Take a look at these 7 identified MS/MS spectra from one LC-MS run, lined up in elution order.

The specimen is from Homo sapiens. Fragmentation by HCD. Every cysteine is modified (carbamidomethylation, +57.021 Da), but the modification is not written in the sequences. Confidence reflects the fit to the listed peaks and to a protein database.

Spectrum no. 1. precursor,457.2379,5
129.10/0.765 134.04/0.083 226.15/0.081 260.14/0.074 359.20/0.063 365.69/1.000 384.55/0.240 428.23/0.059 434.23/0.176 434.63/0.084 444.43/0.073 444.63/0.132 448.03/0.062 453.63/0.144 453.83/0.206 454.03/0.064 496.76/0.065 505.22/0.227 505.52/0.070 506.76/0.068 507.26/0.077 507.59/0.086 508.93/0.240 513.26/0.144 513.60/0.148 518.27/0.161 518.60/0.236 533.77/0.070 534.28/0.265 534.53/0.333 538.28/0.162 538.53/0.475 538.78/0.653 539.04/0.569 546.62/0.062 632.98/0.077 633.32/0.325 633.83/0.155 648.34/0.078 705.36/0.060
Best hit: MKKEEVQEEKRHPKGKADD
ID confidence: 99%
Peak identities:
129.10/0.765[unknown] 134.04/0.083[y1] 226.15/0.081[unknown] 260.14/0.074[b2] 359.20/0.063[unknown] 365.69/1.000[y7²⁺] 384.55/0.240[y10³⁺] 428.23/0.059[b7-H2O²⁺] 434.23/0.176[y8²⁺] 434.63/0.084[unknown] 444.43/0.073[unknown] 444.63/0.132[unknown] 448.03/0.062[unknown] 453.63/0.144[parent-H2O⁵⁺] 453.83/0.206[parent-NH3⁵⁺] 454.03/0.064[parent-NH3⁵⁺ iso1] 496.76/0.065[unknown] 505.22/0.227[y5] 505.52/0.070[unknown] 506.76/0.068[unknown] 507.26/0.077[unknown] 507.59/0.086[unknown] 508.93/0.240[unknown] 513.26/0.144[y13³⁺] 513.60/0.148[y13³⁺ iso1] 518.27/0.161[b12³⁺] 518.60/0.236[b12³⁺ iso1] 533.77/0.070[unknown] 534.28/0.265[unknown] 534.53/0.333[unknown] 538.28/0.162[unknown] 538.53/0.475[unknown] 538.78/0.653[unknown] 539.04/0.569[unknown] 546.62/0.062[unknown] 632.98/0.077[unknown] 633.32/0.325[y6] 633.83/0.155[unknown] 648.34/0.078[unknown] 705.36/0.060[y12²⁺]

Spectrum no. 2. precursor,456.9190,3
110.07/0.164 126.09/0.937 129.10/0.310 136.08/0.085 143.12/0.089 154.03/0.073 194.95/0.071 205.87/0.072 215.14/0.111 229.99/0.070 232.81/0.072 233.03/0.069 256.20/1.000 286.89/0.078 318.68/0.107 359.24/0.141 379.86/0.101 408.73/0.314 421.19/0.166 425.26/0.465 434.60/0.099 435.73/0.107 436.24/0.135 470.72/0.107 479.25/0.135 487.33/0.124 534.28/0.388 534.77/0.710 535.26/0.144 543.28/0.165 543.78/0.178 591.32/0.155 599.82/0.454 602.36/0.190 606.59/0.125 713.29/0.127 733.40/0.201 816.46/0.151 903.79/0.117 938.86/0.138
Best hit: [Acetyl]-KLQSHMDALRK
ID confidence: 98%
Peak identities:
110.07/0.164[imm. H] 126.09/0.937[unknown] 129.10/0.310[y1-H2O] 136.08/0.085[unknown] 143.12/0.089[a1] 154.03/0.073[unknown] 194.95/0.071[unknown] 205.87/0.072[unknown] 215.14/0.111[unknown] 229.99/0.070[unknown] 232.81/0.072[unknown] 233.03/0.069[unknown] 256.20/1.000[a2] 286.89/0.078[unknown] 318.68/0.107[b5²⁺] 359.24/0.141[unknown] 379.86/0.101[unknown] 408.73/0.314[unknown] 421.19/0.166[unknown] 425.26/0.465[unknown] 434.60/0.099[unknown] 435.73/0.107[y7²⁺] 436.24/0.135[unknown] 470.72/0.107[unknown] 479.25/0.135[y8²⁺] 487.33/0.124[y4] 534.28/0.388[y9-H2O²⁺] 534.77/0.710[y9-NH3²⁺] 535.26/0.144[unknown] 543.28/0.165[y9²⁺] 543.78/0.178[y9²⁺ iso1] 591.32/0.155[unknown] 599.82/0.454[y10²⁺] 602.36/0.190[y5] 606.59/0.125[unknown] 713.29/0.127[unknown] 733.40/0.201[y6] 816.46/0.151[unknown] 903.79/0.117[unknown] 938.86/0.138[unknown]

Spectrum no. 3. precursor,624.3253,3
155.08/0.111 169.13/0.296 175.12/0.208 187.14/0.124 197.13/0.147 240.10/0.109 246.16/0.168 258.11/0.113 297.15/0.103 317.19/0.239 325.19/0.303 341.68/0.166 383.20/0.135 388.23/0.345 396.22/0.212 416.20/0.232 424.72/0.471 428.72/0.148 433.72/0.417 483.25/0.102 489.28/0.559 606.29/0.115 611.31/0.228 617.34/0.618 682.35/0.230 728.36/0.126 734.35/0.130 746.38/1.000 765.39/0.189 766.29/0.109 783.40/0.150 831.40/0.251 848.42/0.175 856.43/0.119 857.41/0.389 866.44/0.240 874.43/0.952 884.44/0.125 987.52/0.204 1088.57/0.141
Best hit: PVQASQATTLQEQTAAAR
ID confidence: 99%
Peak identities:
155.08/0.111[unknown] 169.13/0.296[a2] 175.12/0.208[y1] 187.14/0.124[unknown] 197.13/0.147[b2] 240.10/0.109[int. QE-H2O] 246.16/0.168[y2] 258.11/0.113[int. QE] 297.15/0.103[unknown] 317.19/0.239[y3] 325.19/0.303[b3] 341.68/0.166[unknown] 383.20/0.135[unknown] 388.23/0.345[y4] 396.22/0.212[b4] 416.20/0.232[unknown] 424.72/0.471[unknown] 428.72/0.148[y8-H2O²⁺] 433.72/0.417[unknown] 483.25/0.102[b5] 489.28/0.559[y5] 606.29/0.115[unknown] 611.31/0.228[b6] 617.34/0.618[y6] 682.35/0.230[b7] 728.36/0.126[y7-H2O] 734.35/0.130[unknown] 746.38/1.000[y7] 765.39/0.189[b8-H2O] 766.29/0.109[unknown] 783.40/0.150[b8] 831.40/0.251[unknown] 848.42/0.175[unknown] 856.43/0.119[y8-H2O] 857.41/0.389[y8-NH3] 866.44/0.240[b9-H2O] 874.43/0.952[y8] 884.44/0.125[b9] 987.52/0.204[y9] 1088.57/0.141[y10]

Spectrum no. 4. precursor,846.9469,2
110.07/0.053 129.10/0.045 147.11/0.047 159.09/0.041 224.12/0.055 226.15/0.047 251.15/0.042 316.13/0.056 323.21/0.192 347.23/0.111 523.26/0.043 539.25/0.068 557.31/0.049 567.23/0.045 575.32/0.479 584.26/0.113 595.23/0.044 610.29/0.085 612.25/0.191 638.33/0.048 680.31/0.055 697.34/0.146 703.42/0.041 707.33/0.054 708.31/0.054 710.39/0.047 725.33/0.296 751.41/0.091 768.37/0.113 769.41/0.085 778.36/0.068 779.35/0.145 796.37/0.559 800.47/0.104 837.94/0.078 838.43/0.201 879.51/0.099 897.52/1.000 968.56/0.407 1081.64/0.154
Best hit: WSSNHLAPPKPMSLK
ID confidence: 99%
Peak identities:
110.07/0.053[imm. H] 129.10/0.045[y1-H2O] 147.11/0.047[y1] 159.09/0.041[imm. W] 224.12/0.055[unknown] 226.15/0.047[int. PK] 251.15/0.042[int. HL] 316.13/0.056[int. PMS] 323.21/0.192[int. PPK] 347.23/0.111[y3] 523.26/0.043[unknown] 539.25/0.068[unknown] 557.31/0.049[y5-H2O] 567.23/0.045[unknown] 575.32/0.479[y5] 584.26/0.113[a5] 595.23/0.044[b5-NH3] 610.29/0.085[unknown] 612.25/0.191[b5] 638.33/0.048[int. PPKPMS] 680.31/0.055[unknown] 697.34/0.146[a6] 703.42/0.041[y6] 707.33/0.054[b6-H2O] 708.31/0.054[b6-NH3] 710.39/0.047[y13²⁺] 725.33/0.296[b6] 751.41/0.091[unknown] 768.37/0.113[a7] 769.41/0.085[unknown] 778.36/0.068[b7-H2O] 779.35/0.145[b7-NH3] 796.37/0.559[b7] 800.47/0.104[y7] 837.94/0.078[parent-H2O²⁺] 838.43/0.201[parent-NH3²⁺] 879.51/0.099[y8-H2O] 897.52/1.000[y8] 968.56/0.407[y9] 1081.64/0.154[y10]

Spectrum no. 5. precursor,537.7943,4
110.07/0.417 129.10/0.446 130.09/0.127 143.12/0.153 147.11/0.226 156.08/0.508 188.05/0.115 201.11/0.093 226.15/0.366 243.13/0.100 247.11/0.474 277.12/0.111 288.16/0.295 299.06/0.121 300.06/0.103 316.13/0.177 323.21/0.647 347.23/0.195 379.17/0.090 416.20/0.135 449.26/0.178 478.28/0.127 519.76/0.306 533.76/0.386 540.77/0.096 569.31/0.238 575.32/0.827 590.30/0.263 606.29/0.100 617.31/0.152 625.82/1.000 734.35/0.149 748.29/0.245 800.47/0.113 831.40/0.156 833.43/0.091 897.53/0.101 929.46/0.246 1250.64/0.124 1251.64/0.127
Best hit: LGQRWSSNHLAPPKPMSLK selected as M+1
ID confidence: 90%
Peak identities:
110.07/0.417[imm. H] 129.10/0.446[y1-H2O] 130.09/0.127[y1-NH3] 143.12/0.153[a2] 147.11/0.226[y1] 156.08/0.508[unknown] 188.05/0.115[unknown] 201.11/0.093[unknown] 226.15/0.366[int. PK] 243.13/0.100[unknown] 247.11/0.474[unknown] 277.12/0.111[unknown] 288.16/0.295[y5²⁺] 299.06/0.121[unknown] 300.06/0.103[unknown] 316.13/0.177[int. PMS] 323.21/0.647[int. PPK] 347.23/0.195[y3] 379.17/0.090[unknown] 416.20/0.135[unknown] 449.26/0.178[y8²⁺] 478.28/0.127[unknown] 519.76/0.306[unknown] 533.76/0.386[b9²⁺] 540.77/0.096[unknown] 569.31/0.238[unknown] 575.32/0.827[y5] 590.30/0.263[b10²⁺] 606.29/0.100[unknown] 617.31/0.152[b11-NH3²⁺] 625.82/1.000[b11²⁺] 734.35/0.149[unknown] 748.29/0.245[unknown] 800.47/0.113[y7] 831.40/0.156[unknown] 833.43/0.091[unknown] 897.53/0.101[y8] 929.46/0.246[b8] 1250.64/0.124[b11] 1251.64/0.127[b11 iso1]

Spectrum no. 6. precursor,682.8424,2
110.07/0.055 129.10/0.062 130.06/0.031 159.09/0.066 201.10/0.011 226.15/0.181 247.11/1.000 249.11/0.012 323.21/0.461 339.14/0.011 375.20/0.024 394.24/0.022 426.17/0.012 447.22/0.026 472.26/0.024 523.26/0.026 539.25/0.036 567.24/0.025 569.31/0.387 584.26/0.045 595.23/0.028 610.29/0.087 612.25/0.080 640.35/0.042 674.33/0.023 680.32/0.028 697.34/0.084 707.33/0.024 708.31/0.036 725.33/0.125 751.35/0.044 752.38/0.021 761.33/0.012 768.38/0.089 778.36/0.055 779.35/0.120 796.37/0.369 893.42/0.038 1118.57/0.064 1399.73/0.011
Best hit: WSSNHLAPPKPM
ID confidence: 99%
Peak identities:
110.07/0.055[imm. H] 129.10/0.062[unknown] 130.06/0.031[unknown] 159.09/0.066[imm. W] 201.10/0.011[unknown] 226.15/0.181[int. PK] 247.11/1.000[y2] 249.11/0.012[unknown] 323.21/0.461[int. PPK] 339.14/0.011[int. SNH] 375.20/0.024[y3] 394.24/0.022[int. APPK] 426.17/0.012[int. SSNH] 447.22/0.026[b8²⁺] 472.26/0.024[y4] 523.26/0.026[unknown] 539.25/0.036[unknown] 567.24/0.025[unknown] 569.31/0.387[y5] 584.26/0.045[a5] 595.23/0.028[b5-NH3] 610.29/0.087[unknown] 612.25/0.080[b5] 640.35/0.042[y6] 674.33/0.023[parent-NH3²⁺] 680.32/0.028[unknown] 697.34/0.084[a6] 707.33/0.024[b6-H2O] 708.31/0.036[b6-NH3] 725.33/0.125[b6] 751.35/0.044[unknown] 752.38/0.021[unknown] 761.33/0.012[unknown] 768.38/0.089[a7] 778.36/0.055[b7-H2O] 779.35/0.120[b7-NH3] 796.37/0.369[b7] 893.42/0.038[b8] 1118.57/0.064[b10] 1399.73/0.011[unknown]

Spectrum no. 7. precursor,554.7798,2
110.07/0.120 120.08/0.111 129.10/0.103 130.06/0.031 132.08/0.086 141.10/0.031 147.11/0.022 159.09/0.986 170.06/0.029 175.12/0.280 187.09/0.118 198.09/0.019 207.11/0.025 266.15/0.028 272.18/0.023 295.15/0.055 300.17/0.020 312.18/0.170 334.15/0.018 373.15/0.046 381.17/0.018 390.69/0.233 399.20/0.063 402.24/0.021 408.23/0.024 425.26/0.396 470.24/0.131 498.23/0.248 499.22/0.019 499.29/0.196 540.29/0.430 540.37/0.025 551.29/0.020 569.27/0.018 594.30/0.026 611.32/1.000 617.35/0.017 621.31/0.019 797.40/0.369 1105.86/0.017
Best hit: [Gln->pyro-Glu]-QSLWADIHR
ID confidence: 99%
Peak identities:
110.07/0.120[imm. H] 120.08/0.111[unknown] 129.10/0.103[unknown] 130.06/0.031[unknown] 132.08/0.086[unknown] 141.10/0.031[unknown] 147.11/0.022[unknown] 159.09/0.986[imm. W] 170.06/0.029[unknown] 175.12/0.280[y1] 187.09/0.118[unknown] 198.09/0.019[unknown] 207.11/0.025[unknown] 266.15/0.028[unknown] 272.18/0.023[unknown] 295.15/0.055[y2-NH3] 300.17/0.020[unknown] 312.18/0.170[y2] 334.15/0.018[unknown] 373.15/0.046[int. WAD] 381.17/0.018[unknown] 390.69/0.233[y6-NH3²⁺] 399.20/0.063[y6²⁺] 402.24/0.021[unknown] 408.23/0.024[y3-NH3] 425.26/0.396[y3] 470.24/0.131[a4] 498.23/0.248[b4] 499.22/0.019[unknown] 499.29/0.196[unknown] 540.29/0.430[y4] 540.37/0.025[unknown] 551.29/0.020[unknown] 569.27/0.018[b5] 594.30/0.026[y5-NH3] 611.32/1.000[y5] 617.35/0.017[unknown] 621.31/0.019[unknown] 797.40/0.369[y6] 1105.86/0.017[unknown]